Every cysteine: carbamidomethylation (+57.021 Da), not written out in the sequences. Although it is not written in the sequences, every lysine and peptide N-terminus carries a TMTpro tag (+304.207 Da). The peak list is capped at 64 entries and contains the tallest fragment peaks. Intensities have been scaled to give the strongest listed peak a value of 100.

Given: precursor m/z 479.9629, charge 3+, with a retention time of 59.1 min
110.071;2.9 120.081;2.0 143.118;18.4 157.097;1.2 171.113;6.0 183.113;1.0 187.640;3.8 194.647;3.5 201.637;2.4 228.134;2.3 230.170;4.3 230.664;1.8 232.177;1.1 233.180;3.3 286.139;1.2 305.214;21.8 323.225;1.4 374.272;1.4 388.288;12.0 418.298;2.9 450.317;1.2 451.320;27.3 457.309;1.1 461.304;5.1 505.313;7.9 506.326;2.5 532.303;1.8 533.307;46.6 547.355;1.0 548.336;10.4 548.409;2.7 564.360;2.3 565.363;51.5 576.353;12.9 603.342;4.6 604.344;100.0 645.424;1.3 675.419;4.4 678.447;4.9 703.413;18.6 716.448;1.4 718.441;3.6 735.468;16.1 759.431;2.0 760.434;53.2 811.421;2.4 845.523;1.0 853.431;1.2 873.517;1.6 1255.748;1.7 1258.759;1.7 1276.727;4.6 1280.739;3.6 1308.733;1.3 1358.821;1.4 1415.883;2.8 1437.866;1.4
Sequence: PMAVGLNK (0.99)
Modifications: only the fixed ones
Calculated mass: 1436.8671 Da
Mass error: -0.1 ppm
Explained intensity: 82%
Cleavages seen: 6 of 7
Neutral mass: 1436.867 Da
Specificity: one end was not made by the enzyme
Interpreted peaks:
143.118 → int(AV-CO)
157.097 → int(VG)
171.113 → int(AV)
228.134 → int(LN)
305.214 → tag ion
374.272 → a1+
451.320 → y1+
505.313 → a2+
533.307 → b2+
547.355 → y2-H2O+
548.336 → y2-NH3+
565.363 → y2+
576.353 → a3+
604.344 → b3+
675.419 → a4+
678.447 → y3+
703.413 → b4+
718.441 → y4-NH3+
735.468 → y4+
760.434 → b5+
845.523 → a6+
873.517 → b6+
1437.866 → precursor+

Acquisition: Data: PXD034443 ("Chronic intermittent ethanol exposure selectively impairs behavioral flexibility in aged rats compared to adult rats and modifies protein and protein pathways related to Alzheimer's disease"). The sample is from Rattus norvegicus. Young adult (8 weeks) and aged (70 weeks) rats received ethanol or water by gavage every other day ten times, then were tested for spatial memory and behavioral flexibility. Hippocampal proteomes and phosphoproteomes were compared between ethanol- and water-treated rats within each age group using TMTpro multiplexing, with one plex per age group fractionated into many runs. Experimental condition: material: hippocampus; time: aged (70 weeks old at start); tmt mix: ethanol gavage and water gavage rats; fraction: 18. Cleavage enzyme: trypsin. Run on Q Exactive HF.